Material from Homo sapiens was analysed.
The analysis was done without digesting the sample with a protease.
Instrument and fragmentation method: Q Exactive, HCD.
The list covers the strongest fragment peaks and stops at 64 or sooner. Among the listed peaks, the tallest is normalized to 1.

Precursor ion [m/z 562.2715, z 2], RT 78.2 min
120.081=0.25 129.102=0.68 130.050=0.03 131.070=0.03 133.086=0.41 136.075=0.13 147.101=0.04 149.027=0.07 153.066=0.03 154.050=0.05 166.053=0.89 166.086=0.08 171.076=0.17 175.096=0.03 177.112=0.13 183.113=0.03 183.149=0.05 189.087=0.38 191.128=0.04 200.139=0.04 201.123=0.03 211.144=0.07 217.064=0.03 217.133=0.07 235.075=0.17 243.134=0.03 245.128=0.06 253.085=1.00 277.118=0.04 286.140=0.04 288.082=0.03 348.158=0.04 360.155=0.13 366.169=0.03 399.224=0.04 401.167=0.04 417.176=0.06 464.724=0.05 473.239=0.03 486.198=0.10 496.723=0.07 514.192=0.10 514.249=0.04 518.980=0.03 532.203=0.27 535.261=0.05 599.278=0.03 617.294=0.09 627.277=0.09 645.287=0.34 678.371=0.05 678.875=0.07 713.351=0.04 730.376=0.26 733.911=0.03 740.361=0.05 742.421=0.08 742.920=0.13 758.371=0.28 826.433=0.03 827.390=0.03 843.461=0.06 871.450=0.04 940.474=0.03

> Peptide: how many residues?
It contains 10 residues.

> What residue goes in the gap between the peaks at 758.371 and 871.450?
The gap comes to 113.079. The residue that fits is leucine or isoleucine (L/I), residue mass 113.084.

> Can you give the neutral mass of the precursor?
1122.528 Da, from (m/z − 1.00728) × 2.

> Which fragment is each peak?
166.05	y1
253.09	y2
366.17	y3
211.14	b2
473.24	b4
645.29	b6
758.37	b7
871.45	b8
189.09	y2-CH4SO
235.08	y2-H2O
348.16	y3-H2O
627.28	b6-H2O
740.36	b7-H2O
940.47	b9-H2O
183.15	a2
617.29	a6
730.38	a7
843.46	a8
183.11	internal LS-H2O
201.12	internal LS
217.13	internal PF-CO
245.13	internal PF
286.14	internal GDL
288.08	internal DGD
360.16	internal PFD
399.22	internal GDLL
401.17	internal DGDL
417.18	internal PFDG
532.20	internal PFDGD
120.08	imm. F

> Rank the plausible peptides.
1) IPFDGDLLSM(+15.99) (confidence 0.99)

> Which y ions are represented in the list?
y1, y2 and y3.